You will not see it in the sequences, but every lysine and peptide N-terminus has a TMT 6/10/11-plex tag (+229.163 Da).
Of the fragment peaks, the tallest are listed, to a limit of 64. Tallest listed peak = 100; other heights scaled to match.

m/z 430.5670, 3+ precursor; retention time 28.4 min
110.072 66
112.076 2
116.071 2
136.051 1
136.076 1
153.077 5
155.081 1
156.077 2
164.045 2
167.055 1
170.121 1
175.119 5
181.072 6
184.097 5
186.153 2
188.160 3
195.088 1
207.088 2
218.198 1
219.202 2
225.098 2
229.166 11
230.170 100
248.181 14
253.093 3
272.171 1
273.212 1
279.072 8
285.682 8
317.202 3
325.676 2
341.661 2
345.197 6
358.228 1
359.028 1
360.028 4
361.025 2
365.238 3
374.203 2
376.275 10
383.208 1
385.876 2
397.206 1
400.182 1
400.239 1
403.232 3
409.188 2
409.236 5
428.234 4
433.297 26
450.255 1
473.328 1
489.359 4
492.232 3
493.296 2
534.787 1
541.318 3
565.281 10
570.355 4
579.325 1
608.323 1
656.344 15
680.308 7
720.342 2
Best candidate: DM(+15.99)LDHGK 99%
Elemental formula: C49[13C]8H94N12[15N]2O17S | Theoretical neutral mass: 1288.6851 Da | Precursor mass error: -4.6 ppm | Backbone bonds with an ion: 5 of 6 | Order not shown by the fragments: L3-D4
Fragment ions:
110.072 66 imm(H)
112.076 2 ?
116.071 2 ?
136.051 1 ?
136.076 1 ?
153.077 5 ?
155.081 1 ?
156.077 2 ?
164.045 2 ?
167.055 1 ?
170.121 1 ?
175.119 5 ?
181.072 6 ?
184.097 5 ?
186.153 2 ?
188.160 3 ?
195.088 1 ?
207.088 2 ?
218.198 1 ?
219.202 2 ?
225.098 2 ?
229.166 11 ?
230.170 100 intact tag
248.181 14 ?
253.093 3 ?
272.171 1 ?
273.212 1 ?
279.072 8 ?
285.682 8 y3++
317.202 3 a1
325.676 2 ?
341.661 2 ?
345.197 6 b1
358.228 1 ?
359.028 1 ?
360.028 4 ?
361.025 2 ?
365.238 3 ?
374.203 2 ?
376.275 10 y1
383.208 1 ?
385.876 2 ?
397.206 1 ?
400.182 1 ?
400.239 1 ?
403.232 3 ?
409.188 2 ?
409.236 5 prec-CH4SO+++
428.234 4 b2-CH4SO
433.297 26 y2
450.255 1 ?
473.328 1 ?
489.359 4 ?
492.232 3 b2
493.296 2 ?
534.787 1 ?
541.318 3 b3-CH4SO
565.281 10 ?
570.355 4 y3
579.325 1 ?
608.323 1 ?
656.344 15 b4-CH4SO
680.308 7 ?
720.342 2 b4

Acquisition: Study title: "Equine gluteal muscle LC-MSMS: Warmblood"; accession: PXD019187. The material is from Equus caballus. Sample conditions: strain: Warmblood; material: gluteus medius muscle; mixed groups: myofibrillar myopathy and control horses in one TMT10 set; extract: RIPA buffer protein extract, tryptic peptides. Digest: trypsin. Data were collected on Q Exactive HF.